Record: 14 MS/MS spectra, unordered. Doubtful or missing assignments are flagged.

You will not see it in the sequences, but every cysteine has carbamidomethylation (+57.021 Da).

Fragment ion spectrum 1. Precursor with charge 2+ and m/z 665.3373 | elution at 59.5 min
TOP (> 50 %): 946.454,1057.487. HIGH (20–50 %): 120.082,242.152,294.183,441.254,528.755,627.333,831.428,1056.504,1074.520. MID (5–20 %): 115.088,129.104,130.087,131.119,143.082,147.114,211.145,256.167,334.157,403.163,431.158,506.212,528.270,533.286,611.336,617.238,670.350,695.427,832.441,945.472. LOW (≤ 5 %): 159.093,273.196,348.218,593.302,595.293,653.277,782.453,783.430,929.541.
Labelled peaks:
946.454 y7
1057.487 y8-17
441.254 y3
120.082 imm. F
294.183 y2
242.152 internal IQ
627.333 y4
831.428 y6
1074.520 y8
256.167 b3
143.082 b2
147.114 y1
115.088 a2
129.104 y1-18
130.087 y1-17
334.157 internal FW
159.093 imm. W
Sequences that fit: {"AAIQN[Deamidated]GFWFFK": "98%"}
Molecular formula: C67H88N14O15
Theoretical neutral mass: 1328.6554 Da
Intensity explained: 67%
Protein match: Serine incorporator 2 (SERINC2, Q96SA4)
Protein positions: 126-136

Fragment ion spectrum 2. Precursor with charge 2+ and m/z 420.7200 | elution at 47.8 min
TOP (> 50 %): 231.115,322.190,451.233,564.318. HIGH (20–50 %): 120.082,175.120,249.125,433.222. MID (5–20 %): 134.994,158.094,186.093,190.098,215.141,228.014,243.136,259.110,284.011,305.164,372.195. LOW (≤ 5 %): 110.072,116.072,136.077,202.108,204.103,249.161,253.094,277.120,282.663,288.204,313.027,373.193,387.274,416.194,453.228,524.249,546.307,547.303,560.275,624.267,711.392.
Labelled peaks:
322.190 y2
451.233 y3
564.318 y4
120.082 imm. F
249.125 a2
175.120 y1
433.222 y3-18
158.094 y1-17
305.164 y2-17
243.136 internal LE
259.110 b2-18
215.141 internal LE-28
372.195 b3-18
277.120 b2
282.663 y4^2
711.392 y5
546.307 y4-18
Sequences that fit: {"EFLEFR": "99%"}
Molecular formula: C40H57N9O11
Theoretical neutral mass: 839.4178 Da
Intensity explained: 75%
Protein match: Protein NipSnap homolog 2 (NIPSNAP2, O75323)
Protein positions: 149-154

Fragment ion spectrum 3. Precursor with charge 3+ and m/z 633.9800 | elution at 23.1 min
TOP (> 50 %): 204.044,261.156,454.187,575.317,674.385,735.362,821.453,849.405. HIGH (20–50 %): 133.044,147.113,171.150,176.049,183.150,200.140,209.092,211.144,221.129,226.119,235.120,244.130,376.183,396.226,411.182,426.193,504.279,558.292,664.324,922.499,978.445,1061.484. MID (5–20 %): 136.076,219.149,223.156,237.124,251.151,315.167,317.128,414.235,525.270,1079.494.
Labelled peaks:
575.317 y5
261.156 y2
454.187 b3
674.385 y6
204.044 b1
821.453 y7
735.362 b6
849.405 b7
376.183 y3
978.445 b8
200.140 internal AK
504.279 y4
183.150 internal PL-28
664.324 b5
176.049 a1
426.193 a3
147.113 y1
1061.484 b9-18
244.130 y2-17
922.499 y8
211.144 internal PL
558.292 y5-17
133.044 imm. C(cam)
235.120 internal HP
396.226 internal PLAN
251.151 internal LH
1079.494 b9
525.270 internal PLANE
223.156 internal LH-28
315.167 internal AKD
414.235 internal VAKD
317.128 b2
Sequences that fit: {"[Carbamyl]-CLHPLANETFVAKDNK": "90%"}
Molecular formula: C82H130N24O26S
Theoretical neutral mass: 1898.9309 Da
Intensity explained: 86%
Protein match: Four and a half LIM domains protein 1 (FHL1, Q13642)
Protein positions: 71-86

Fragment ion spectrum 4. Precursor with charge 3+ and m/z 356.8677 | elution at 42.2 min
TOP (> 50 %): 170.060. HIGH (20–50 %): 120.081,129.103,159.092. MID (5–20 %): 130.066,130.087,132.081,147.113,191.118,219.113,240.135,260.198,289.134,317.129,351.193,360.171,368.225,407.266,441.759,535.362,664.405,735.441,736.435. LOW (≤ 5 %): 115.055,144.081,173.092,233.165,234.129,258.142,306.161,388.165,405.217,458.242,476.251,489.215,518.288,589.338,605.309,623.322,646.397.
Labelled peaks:
120.081 imm. F
129.103 y1-18
159.092 imm. W
147.113 y1
407.266 y3
191.118 internal FA-28
441.759 y7^2
130.087 y1-17
664.405 y5
735.441 y6
351.193 p-17^3
260.198 y2
219.113 internal FA
535.362 y4
368.225 y6^2
646.397 y5-18
476.251 internal FAEK
306.161 a2
405.217 internal EKF
Sequences that fit: {"WFAEKFLK": "99%"}
Molecular formula: C55H77N11O11
Theoretical neutral mass: 1067.5804 Da
Intensity explained: 56%
Protein match: TP53-regulated inhibitor of apoptosis 1 (TRIAP1, O43715)
Protein positions: 22-29

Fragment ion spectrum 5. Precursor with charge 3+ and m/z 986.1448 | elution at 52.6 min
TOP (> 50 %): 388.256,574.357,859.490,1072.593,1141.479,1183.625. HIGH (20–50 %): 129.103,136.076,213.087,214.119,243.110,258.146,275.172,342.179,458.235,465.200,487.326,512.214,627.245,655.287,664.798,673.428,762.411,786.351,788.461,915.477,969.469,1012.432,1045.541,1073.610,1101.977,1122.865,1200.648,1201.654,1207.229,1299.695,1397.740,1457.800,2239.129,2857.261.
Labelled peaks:
859.490 y8
574.357 y5
1072.593 y10
1183.625 y11-17
388.256 y3
243.110 internal QN
342.179 internal VQN
788.461 y7
1457.800 y14
275.172 y2
258.146 y2-17
214.119 internal NV
487.326 y4
673.428 y6
129.103 y1-18
Sequences that fit: {"[Carbamyl]-SEPGGGGGEDGSAGLEVSAVQNVADVSVLQK": "90%"}
Molecular formula: C121H198N36O50
Theoretical neutral mass: 2955.4058 Da
Intensity explained: 49%
Protein match: Cytoplasmic dynein 1 heavy chain 1 (DYNC1H1, Q14204)
Protein positions: 2-32

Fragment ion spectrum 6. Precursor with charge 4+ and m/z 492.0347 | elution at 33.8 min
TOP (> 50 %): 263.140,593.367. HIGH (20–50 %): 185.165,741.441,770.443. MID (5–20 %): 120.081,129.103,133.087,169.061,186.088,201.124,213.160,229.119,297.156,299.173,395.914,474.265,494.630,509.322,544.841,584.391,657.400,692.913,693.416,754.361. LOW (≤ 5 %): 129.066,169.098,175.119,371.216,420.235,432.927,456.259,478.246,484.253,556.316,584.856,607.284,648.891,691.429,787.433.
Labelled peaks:
593.367 y11^2
741.441 y14^2
186.088 b2
544.841 y10^2
494.630 y14^3
297.156 internal PAQ
693.416 y13^2 isotope
509.322 y9^2
395.914 y11^3
169.061 b2-17
692.913 y13^2
299.173 internal NAL
657.400 y12^2
691.429 y6
584.856 y11-17^2
175.119 y1
484.253 b5
456.259 a5
Sequences that fit: {"GQNALPAQPAGLRPPKPPR": "99%"}
Molecular formula: C87H145N29O23
Theoretical neutral mass: 1964.1068 Da
Intensity explained: 42%
Protein match: DnaJ homolog subfamily B member 6 (DNAJB6, O75190)
Protein positions: 246-264

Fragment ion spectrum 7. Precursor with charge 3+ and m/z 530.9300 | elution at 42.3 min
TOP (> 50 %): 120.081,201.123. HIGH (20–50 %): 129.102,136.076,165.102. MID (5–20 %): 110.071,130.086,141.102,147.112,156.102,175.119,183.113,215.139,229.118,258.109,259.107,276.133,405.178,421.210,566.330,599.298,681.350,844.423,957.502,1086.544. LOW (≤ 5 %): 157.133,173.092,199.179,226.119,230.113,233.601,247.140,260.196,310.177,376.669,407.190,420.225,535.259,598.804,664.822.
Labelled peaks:
201.123 a2
120.081 imm. F
129.102 y1-18
136.076 imm. Y
147.112 y1
844.423 y6
130.086 y1-17
229.118 b2
599.298 y9-18^2
566.330 y4
1086.544 y8
681.350 y5
421.210 y3-17
957.502 y7
535.259 y8-17^2
420.225 y3-18
310.177 y2
407.190 internal YDK
Sequences that fit: {"DIFQ[Deamidated]EIYDKQYK": "55%", "DIFQEIYDKQYK as its M+1 isotope": "45%"}
Protein match: Isocitrate dehydrogenase [NADP] cytoplasmic (IDH1, O75874)
Protein positions: 225-236

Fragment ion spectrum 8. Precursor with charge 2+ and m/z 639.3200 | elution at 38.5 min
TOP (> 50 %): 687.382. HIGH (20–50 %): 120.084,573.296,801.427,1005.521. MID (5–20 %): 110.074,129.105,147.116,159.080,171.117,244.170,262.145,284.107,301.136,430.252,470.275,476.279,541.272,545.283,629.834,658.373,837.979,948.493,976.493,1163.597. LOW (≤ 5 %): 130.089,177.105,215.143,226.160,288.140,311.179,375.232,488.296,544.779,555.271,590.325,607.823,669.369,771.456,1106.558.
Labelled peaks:
687.382 y6
801.427 y7
1005.521 y9
120.084 imm. F
573.296 y5-17
171.117 b2
262.145 y2
948.493 y8
244.170 a3
147.116 y1
1163.597 y11
541.272 internal PNTLD
129.105 y1-18
545.283 y10-18^2 isotope
476.279 y4
629.834 p-18^2
311.179 b4-18
130.089 y1-17
544.779 y10-18^2
590.325 y5
1106.558 y10
669.369 y6-18
375.232 y3
Sequences that fit: {"LGTGFNPNTLDK as its M+1 isotope": "65%", "LGTGFN[Deamidated]PNTLDK": "15%", "LGTGFNPN[Deamidated]TLDK": "10%"}
Protein match: Dedicator of cytokinesis protein 7 (DOCK7, Q96N67)
Protein positions: 134-145

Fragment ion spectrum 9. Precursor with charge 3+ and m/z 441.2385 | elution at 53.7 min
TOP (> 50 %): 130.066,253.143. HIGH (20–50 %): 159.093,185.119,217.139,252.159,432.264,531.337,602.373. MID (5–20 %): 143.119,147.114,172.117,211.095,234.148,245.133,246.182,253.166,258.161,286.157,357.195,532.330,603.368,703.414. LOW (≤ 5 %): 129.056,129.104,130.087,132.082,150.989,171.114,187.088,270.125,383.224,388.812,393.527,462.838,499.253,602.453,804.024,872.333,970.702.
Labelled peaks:
217.139 a2
602.373 y5
159.093 imm. W
531.337 y4
432.264 y3
703.414 y6
246.182 y2
245.133 b2
357.195 internal AVW
147.114 y1
129.104 y1-18
130.087 y1-17
Sequences that fit: {"MISTWTAVWVK": "99%"}
Molecular formula: C63H96N14O15S
Theoretical neutral mass: 1320.6900 Da
Intensity explained: 38%
Protein match: Serine incorporator 2 (SERINC2, Q96SA4)
Protein positions: 418-428

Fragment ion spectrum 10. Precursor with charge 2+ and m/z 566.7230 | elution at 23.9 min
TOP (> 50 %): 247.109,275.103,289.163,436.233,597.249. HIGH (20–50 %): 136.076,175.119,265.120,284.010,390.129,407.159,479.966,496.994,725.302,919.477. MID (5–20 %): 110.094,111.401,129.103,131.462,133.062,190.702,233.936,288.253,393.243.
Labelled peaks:
597.249 y4
275.103 b2-18
265.120 a2
390.129 b3-18
136.076 imm. Y
407.159 internal YDQ
175.119 y1
725.302 y5
Sequences that fit: {"EYDQCFN[Deamidated]R": "70%", "EYDQ[Deamidated]CFNR": "20%"}
Protein match: TP53-regulated inhibitor of apoptosis 1 (TRIAP1, O43715)
Protein positions: 14-21

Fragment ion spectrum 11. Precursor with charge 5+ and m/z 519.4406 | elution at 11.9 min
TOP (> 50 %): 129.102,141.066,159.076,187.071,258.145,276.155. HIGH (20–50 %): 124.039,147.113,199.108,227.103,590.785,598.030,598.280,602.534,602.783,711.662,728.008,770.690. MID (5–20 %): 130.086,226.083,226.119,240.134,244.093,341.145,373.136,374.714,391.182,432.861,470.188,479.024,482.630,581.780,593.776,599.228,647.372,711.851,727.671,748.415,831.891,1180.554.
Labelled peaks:
159.076 a2
129.102 y1-18
258.145 y2-18
187.071 b2
276.155 y2
199.108 internal EP-28
227.103 internal EP
147.113 y1
728.008 y18^3 isotope
590.785 y10^2
770.690 y19^3
831.891 y14-18^2
470.188 internal EPEN
130.086 y1-17
244.093 internal EN
599.228 internal PENEE
374.714 y6^2
1180.554 y10
727.671 y18^3
341.145 internal PEN
226.083 internal EN-18
748.415 y6
373.136 internal ENE
647.372 y5
391.182 y3
581.780 y10-18^2
711.851 y12^2
Sequences that fit: {"GEPENEEKEENKSSEETKKDEK": "90%"}
Molecular formula: C104H169N29O48
Theoretical neutral mass: 2592.1675 Da
Intensity explained: 69%
Protein match: Heterochromatin protein 1-binding protein 3 (HP1BP3, Q5SSJ5)
Protein positions: 98-119

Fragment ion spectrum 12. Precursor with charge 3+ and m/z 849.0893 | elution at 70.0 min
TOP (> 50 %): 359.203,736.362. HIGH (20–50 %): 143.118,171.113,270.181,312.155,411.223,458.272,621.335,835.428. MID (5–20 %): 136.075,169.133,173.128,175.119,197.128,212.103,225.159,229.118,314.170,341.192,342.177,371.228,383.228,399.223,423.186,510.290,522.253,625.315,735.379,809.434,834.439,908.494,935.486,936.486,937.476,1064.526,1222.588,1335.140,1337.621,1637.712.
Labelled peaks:
359.203 y3
736.362 y6
621.335 y5
270.181 b3
312.155 internal PVD
458.272 y4
835.428 y7
171.113 b2
143.118 a2
411.223 internal PVDV
229.118 internal VE
399.223 b4
342.177 y3-17
936.486 y8
175.119 y1
1064.526 y9
625.315 internal PVDVVD
371.228 a4
510.290 internal PVDVV
197.128 internal PV
136.075 imm. Y
314.170 internal VDV
1337.621 y12
169.133 internal PV-28
341.192 y3-18
809.434 b8
Sequences that fit: {"GLVEPVDVVDNADGTQTVN[Deamidated]YVPSR": "95%"}
Molecular formula: C109H173N29O41
Theoretical neutral mass: 2544.2344 Da
Intensity explained: 82%
Protein match: Filamin-A (FLNA, P21333)
Protein positions: 1492-1515

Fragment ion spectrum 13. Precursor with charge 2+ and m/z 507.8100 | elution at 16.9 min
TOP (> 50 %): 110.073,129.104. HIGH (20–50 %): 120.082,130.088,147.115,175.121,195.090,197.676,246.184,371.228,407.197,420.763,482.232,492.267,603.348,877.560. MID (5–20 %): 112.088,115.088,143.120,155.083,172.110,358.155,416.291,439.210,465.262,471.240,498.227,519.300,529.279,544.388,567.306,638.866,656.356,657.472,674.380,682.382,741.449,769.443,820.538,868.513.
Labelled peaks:
110.073 imm. H
129.104 y1-18
147.115 y1
877.560 y8
195.090 b2
130.088 y1-17
246.184 y2
471.240 b4
358.155 b3
868.513 b8
769.443 b7
820.538 y7
741.449 a7
416.291 y4
544.388 y5
657.472 y6
656.356 b6
Sequences that fit: {"HGYIKGIVK": "99%"}
Molecular formula: C48H79N13O11
Theoretical neutral mass: 1013.6022 Da
Intensity explained: 51%
Protein match: Large ribosomal subunit protein uL2 (RPL8, P62917)
Protein positions: 38-46

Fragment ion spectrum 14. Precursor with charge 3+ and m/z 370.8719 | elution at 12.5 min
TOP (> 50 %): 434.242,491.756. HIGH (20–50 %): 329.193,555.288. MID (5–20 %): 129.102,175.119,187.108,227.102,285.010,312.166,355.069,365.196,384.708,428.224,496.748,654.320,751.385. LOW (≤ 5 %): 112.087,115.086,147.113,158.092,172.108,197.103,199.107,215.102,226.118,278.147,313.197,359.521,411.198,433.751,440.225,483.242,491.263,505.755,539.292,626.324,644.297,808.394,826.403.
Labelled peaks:
491.756 y9^2
434.242 y8^2
555.288 y5
329.193 y3
187.108 internal DV-28
384.708 y7^2
751.385 y7-17
175.119 y1
365.196 p-17^3
428.224 internal DVGR
312.166 y3-17
227.102 b2-17
539.292 b5-17
483.242 y9-17^2
278.147 y5^2
215.102 internal DV
313.197 internal VGR
158.092 y1-17
112.087 imm. R-17
440.225 y4-18
226.118 b2-18
Sequences that fit: {"KDVGRPQ[Deamidated]PGR": "99%"}
Molecular formula: C46H79N17O15
Theoretical neutral mass: 1109.5942 Da
Intensity explained: 80%
Protein match: Transgelin-2 (TAGLN2, P37802)
Protein positions: 40-49

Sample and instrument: Material from Homo sapiens was analysed. The proteins underwent trypsin digestion. Fragmentation by HCD.